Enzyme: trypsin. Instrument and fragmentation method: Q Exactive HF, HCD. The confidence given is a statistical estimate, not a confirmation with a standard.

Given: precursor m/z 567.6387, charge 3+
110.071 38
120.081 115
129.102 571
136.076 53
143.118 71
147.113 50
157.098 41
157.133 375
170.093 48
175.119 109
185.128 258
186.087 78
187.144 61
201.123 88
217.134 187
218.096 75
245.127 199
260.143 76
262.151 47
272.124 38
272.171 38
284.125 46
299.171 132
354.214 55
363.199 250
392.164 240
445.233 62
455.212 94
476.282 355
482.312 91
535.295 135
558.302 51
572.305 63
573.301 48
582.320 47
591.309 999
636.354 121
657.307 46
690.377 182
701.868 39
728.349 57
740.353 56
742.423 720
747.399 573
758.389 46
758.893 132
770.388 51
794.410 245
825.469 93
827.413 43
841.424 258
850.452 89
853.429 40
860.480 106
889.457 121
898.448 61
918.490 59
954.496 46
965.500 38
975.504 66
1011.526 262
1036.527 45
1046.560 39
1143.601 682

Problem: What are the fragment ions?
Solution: 175.119 = y1, 262.151 = y2, 363.199 = y3, 476.282 = y4, 591.309 = y5, 690.377 = y6, 747.399 = y7, 860.480 = y8, 975.504 = y9, 1046.560 = y10, 1143.601 = y11, 572.305 = y11^2, 636.354 = y12^2, 701.868 = y13^2, 758.893 = y14^2, 794.410 = y15^2, 185.128 = b2, 299.171 = b3, 558.302 = b5, 841.424 = b8, 954.496 = b9, 1011.526 = b10, 245.127 = y2-17, 573.301 = y5-18, 157.133 = a2, 129.102 = internal GV-28, 157.098 = internal GV, 186.087 = internal AN, 260.143 = internal MK, 272.124 = internal GVD, 284.125 = internal PAD

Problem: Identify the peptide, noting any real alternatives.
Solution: IANMKPADLGVDLTSR (99%)

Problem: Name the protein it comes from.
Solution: Electron transfer flavoprotein subunit beta (etfb, A0A2U9AX42), residues 205 to 220.

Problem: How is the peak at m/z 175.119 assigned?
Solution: m/z 175.119, ion y1, the last residue (R), charge 1+.

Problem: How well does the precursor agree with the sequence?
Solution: Error +0.9 ppm vs. calculated m/z 567.6382.